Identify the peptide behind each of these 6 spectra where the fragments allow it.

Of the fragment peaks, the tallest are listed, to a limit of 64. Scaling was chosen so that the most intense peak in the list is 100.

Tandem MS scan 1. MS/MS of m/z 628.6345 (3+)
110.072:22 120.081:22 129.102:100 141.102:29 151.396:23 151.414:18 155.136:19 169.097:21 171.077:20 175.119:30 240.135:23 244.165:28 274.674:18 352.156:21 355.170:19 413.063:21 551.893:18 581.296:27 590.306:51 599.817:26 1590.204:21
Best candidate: unidentified

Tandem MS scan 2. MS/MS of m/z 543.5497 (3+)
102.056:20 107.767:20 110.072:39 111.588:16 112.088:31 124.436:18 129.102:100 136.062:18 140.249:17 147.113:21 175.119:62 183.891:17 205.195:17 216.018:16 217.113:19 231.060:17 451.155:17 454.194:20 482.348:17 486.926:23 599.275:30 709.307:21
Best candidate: unknown

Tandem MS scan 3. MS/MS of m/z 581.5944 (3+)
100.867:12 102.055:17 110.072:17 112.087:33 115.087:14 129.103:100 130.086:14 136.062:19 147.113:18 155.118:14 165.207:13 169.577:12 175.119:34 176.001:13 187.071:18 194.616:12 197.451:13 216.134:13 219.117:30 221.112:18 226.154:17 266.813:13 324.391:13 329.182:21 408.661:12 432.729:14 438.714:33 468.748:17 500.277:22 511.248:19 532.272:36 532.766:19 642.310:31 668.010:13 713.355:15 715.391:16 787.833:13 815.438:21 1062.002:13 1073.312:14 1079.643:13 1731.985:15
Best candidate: unidentified

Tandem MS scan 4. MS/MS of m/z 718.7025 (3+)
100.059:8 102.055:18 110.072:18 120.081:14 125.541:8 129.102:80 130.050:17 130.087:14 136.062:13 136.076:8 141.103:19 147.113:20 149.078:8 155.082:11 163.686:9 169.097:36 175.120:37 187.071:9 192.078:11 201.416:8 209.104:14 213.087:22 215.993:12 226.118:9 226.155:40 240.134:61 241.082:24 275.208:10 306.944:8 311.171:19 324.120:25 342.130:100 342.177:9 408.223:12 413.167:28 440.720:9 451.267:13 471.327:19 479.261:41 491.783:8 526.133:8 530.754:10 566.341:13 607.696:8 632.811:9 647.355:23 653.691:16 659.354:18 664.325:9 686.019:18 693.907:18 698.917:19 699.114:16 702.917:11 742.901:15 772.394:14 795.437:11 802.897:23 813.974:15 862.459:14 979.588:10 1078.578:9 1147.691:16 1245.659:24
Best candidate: none found

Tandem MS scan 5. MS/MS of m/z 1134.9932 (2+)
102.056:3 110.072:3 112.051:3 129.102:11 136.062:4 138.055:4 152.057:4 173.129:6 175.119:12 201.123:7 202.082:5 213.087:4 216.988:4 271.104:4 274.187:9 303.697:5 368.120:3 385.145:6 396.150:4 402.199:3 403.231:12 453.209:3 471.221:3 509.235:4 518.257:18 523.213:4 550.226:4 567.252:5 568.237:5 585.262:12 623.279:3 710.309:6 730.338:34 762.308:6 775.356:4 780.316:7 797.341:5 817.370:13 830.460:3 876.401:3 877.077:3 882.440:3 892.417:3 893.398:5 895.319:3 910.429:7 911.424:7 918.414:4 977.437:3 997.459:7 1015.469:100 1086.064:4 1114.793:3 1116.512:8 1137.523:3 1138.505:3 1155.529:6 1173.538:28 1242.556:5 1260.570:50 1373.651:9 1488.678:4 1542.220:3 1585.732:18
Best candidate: no reliable match

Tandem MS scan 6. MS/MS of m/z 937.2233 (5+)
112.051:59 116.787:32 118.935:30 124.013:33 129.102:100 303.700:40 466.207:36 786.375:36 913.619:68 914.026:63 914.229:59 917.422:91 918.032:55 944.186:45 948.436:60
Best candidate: unassigned

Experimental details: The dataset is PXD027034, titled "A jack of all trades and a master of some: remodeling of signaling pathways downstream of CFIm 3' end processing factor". Taxonomy: Homo sapiens. The study examines the signalling pathways downstream of the mammalian 3' end processing factor CFIm. Human cell lines with siRNA knockdown or stable overexpression of CFIm25 (NUDT21) or CFIm68 (CPSF6) were profiled by multi-omics, including TMT-labelled proteome and phosphoproteome analysis. These runs are phosphopeptide-enriched TMT pools that each combine several conditions. Instrument used: Q Exactive HF.